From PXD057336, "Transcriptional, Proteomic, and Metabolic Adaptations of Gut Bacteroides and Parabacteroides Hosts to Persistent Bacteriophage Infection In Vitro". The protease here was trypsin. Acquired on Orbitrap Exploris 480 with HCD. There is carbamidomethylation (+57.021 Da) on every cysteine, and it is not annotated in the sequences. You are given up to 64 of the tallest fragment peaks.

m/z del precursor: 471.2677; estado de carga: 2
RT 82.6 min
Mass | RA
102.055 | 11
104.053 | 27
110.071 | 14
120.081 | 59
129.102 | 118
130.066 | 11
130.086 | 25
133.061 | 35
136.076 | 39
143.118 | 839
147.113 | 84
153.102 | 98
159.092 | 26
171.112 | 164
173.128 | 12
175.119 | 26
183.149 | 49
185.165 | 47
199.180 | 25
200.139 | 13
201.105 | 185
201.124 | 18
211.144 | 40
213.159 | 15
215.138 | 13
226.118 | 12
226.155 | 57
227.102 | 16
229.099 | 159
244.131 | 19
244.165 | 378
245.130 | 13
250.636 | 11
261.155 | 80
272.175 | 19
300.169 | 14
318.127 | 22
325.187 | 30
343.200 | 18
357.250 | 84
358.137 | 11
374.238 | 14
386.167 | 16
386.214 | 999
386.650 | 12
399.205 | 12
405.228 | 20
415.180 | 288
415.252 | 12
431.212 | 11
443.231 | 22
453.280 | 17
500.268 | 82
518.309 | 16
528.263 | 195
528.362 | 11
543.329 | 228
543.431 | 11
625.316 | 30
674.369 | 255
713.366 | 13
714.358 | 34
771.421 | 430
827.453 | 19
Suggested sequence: GLPMWLPK
Match confidence: very strong
Close rivals: none
Molecular formula: C46H72N10O9S | Calculated mass: 940.5204 Da | Matched intensity: 85% | Bond coverage: 6 of 7 | Precursor neutral mass: 940.521 Da
Assigned peaks: 104.05 M immonium; 129.10 y1-H2O; 130.09 y1-NH3; 143.12 a2; 147.11 y1; 153.10 b2-H2O; 159.09 W immonium; 171.11 b2; 183.15 int(LP-CO); 201.11 int(PM-CO); 211.14 int(LP); 226.16 y2-H2O; 229.10 int(PM); 244.17 y2; 272.18 int(WL-CO); 300.17 int(WL); 318.13 int(MW); 357.25 y3; 386.21 y6^2; 399.21 b4; 415.18 int(PMW); 431.21 int(MWL); 528.26 int(LPMW); 543.33 y4; 625.32 int(PMWLP); 674.37 y5; 771.42 y6